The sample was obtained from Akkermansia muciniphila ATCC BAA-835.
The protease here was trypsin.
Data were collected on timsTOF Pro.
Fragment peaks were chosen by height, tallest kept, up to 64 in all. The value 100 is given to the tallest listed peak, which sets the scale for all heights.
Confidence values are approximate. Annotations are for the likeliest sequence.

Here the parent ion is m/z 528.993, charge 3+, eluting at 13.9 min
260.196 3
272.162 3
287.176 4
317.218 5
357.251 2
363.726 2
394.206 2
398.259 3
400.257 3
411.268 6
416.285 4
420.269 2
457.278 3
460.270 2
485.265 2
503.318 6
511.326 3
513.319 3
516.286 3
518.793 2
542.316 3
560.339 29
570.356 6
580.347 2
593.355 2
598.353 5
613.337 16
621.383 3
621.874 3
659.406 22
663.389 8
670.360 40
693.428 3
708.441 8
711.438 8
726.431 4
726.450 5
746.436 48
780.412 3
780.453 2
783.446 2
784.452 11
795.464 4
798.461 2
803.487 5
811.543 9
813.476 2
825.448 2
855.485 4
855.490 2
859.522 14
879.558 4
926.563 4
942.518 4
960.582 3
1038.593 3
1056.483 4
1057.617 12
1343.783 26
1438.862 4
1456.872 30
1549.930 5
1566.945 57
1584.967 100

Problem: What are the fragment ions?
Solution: 260.196 is y2+ +LK, 317.218 is y3+ +G, 416.285 is y4+ +V, 503.318 is y5+ +S, 560.339 is y6+ +G, 659.406 is y7+ +V, 746.436 is y8+ +S, 859.522 is y9+ +I, 960.582 is y10+ +T, 1057.617 is y11+ +P, 593.355 is y12++ +K, 621.874 is y13++ +G, 1343.783 is y14+ +T, 1456.872 is y15+ +L, 400.257 is b4+, 726.450 is b7+ +KPT, 363.726 is b7++, 420.269 is b8++ +I, 926.563 is b9+ +S, 513.319 is b10++ +V, 663.389 is b14++, 1438.862 is b15+ +L, 272.162 is y6-NH3++, 511.326 is b5-NH3+, 708.441 is b7-H2O+, 411.268 is b8-H2O++, 1584.967 is precursor+

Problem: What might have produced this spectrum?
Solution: KLTGKPTISVGSVGLK
Reliability: 99%
Probable second peptide in the scan: LSALGPGGLNR [z=2] - 516.286 is y5+, 613.337 is y6+, 670.360 is y7+, 783.446 is y8+